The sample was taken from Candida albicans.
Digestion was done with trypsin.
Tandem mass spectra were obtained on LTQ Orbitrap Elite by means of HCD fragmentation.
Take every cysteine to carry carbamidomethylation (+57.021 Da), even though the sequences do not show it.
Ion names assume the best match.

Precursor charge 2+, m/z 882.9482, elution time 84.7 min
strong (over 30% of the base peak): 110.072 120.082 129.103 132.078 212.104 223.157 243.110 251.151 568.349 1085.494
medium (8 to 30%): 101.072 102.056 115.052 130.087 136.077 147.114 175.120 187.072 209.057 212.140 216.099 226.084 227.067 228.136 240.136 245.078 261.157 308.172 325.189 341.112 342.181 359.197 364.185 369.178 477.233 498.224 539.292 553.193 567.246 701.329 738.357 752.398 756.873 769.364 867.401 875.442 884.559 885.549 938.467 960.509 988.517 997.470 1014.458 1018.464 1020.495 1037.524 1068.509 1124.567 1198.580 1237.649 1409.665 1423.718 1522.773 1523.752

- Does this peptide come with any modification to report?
  Negative.

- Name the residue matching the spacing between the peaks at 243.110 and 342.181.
  The observed gap, 99.071, agrees with the residue mass of valine (V), 99.068.

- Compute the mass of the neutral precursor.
  1763.882 Da, where the mass equals 2 times (m/z − 1.00728).

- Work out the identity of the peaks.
  101.072 imm. Q; 102.056 imm. E; 129.103 y1-H2O; 130.087 y1-NH3; 136.077 imm. Y; 147.114 y1; 226.084 b2-NH3; 243.110 b2; 342.181 b3; 752.398 y6; 938.467 y8; 1037.524 y9; 1124.567 y10; 1237.649 y11; 1423.718 y13; 1522.773 y14

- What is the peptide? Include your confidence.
  NQVGELSVADTNNYLK (secure)

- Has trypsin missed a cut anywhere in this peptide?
  There are none.

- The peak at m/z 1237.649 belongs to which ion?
  Peak m/z 1237.649 -> y11: the last 11 residues (LSVADTNNYLK), charge 1+.

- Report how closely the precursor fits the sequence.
  Computed m/z 882.9418, giving +7.3 ppm error.

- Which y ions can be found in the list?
  y1, y6, y8, y9, y10, y11, y13 and y14.